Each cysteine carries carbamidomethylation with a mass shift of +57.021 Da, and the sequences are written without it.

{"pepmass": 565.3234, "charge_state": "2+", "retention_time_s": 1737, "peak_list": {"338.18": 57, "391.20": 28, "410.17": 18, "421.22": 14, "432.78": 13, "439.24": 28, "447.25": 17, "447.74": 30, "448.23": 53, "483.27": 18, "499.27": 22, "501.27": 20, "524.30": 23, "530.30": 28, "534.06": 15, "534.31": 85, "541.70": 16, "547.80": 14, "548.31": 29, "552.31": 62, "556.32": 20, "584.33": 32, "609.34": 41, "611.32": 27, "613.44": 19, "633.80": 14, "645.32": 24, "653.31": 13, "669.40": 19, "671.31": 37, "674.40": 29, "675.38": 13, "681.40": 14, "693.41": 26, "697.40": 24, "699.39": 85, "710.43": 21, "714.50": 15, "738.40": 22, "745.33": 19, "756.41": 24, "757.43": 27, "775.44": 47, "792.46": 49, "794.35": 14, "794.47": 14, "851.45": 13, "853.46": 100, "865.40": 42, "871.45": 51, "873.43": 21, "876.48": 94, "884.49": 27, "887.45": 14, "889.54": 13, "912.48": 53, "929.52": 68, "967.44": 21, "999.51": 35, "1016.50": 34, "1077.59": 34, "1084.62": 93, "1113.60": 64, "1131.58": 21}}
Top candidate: VTHLT(-18.01)QHRR
Conf.: outside chance, 25%
Next best: anything else (favoured, 75%)
Measured neutral mass: 1128.632 Da
Fragment matches: 338.18 (b3); 534.31 (b5); 556.32 (precursor-H2O++); 645.32 (b6-NH3); 775.44 (y6-NH3); 792.46 (y6); 912.48 (y7-NH3); 929.52 (y7)

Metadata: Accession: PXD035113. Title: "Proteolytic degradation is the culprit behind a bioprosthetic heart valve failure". The material is from Homo sapiens. The sample was digested using trypsin. Spectra from maXis.